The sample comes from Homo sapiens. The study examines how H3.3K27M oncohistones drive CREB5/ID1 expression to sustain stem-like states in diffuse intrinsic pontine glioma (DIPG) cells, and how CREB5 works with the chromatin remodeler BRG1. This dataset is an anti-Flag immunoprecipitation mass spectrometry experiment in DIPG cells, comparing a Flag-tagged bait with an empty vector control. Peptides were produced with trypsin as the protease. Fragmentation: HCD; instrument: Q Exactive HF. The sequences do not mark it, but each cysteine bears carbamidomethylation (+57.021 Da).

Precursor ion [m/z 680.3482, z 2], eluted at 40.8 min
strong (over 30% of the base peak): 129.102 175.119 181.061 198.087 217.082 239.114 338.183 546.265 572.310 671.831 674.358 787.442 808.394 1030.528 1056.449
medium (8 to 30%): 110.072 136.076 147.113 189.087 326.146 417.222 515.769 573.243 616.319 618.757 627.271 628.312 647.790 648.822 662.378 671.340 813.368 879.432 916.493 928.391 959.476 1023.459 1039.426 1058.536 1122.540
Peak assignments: 175.119 -> y(1), 417.222 -> y(3), 546.265 -> y(4), 674.358 -> y(5), 787.442 -> y(6), 916.493 -> y(7), 1030.528 -> y(8), 515.769 -> y(8)^2, 572.310 -> y(9)^2, 217.082 -> b(2), 628.312 -> y(10)-NH3^2, 189.087 -> a(2), 671.340 -> precursor-H2O^2, 671.831 -> precursor-NH3^2
Suggested sequence: SELNEIKENQR - very high, 99%
Chemical formula: C55H94N18O22; Calculated mass: 1358.6790 Da; Matched intensity: 37%; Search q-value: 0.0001; Protein: Peptidyl-prolyl cis-trans isomerase G (PPIG, Q13427); Residues: 386-396; Species: Homo sapiens; Precursor neutral mass: 1358.682 Da